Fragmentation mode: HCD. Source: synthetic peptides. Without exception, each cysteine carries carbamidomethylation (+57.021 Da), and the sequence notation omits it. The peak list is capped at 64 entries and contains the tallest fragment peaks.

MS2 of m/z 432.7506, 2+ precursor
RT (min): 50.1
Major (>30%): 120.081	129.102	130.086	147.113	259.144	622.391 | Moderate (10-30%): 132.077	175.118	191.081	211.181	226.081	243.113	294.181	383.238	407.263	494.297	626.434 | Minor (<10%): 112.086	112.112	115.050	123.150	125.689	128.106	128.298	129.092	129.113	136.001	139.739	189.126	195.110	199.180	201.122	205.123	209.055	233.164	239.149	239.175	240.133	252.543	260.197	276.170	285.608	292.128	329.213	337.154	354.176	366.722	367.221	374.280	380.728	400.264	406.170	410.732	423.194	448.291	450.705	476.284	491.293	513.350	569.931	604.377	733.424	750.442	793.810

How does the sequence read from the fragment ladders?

The neutral mass of the precursor (m/z 432.7506, 2+) is 863.487 Da.

y series read C-terminus first; origin at water plus a proton (19.018):
y1 147.113: +128.095 = K
y2 294.181: +147.068 = F
y3 407.263: +113.082 = L/I
y4 494.297: +87.034 = S
y5 622.391: +128.094 = K
y6 750.442: +128.051 = Q
What remains between the final y ion and the whole peptide (MH+)? 114.05 = N

The matching peptide is NQKSLFK; 863.487 Da is its calculated mass. The steps do not tell L from I, so the letters chosen there are not shown by the ladders.

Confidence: firm
Fragment annotation:
120.081  imm F
129.102  y1-H2O
130.086  y1-NH3
147.113  y1
201.122  internal SL
226.081  b2-NH3
243.113  b2
276.170  y2-H2O
294.181  y2
354.176  b3-NH3
366.722  y6-H2O 2+
367.221  y6-NH3 2+
407.263  y3
476.284  y4-H2O
494.297  y4
604.377  y5-H2O
622.391  y5
733.424  y6-NH3
750.442  y6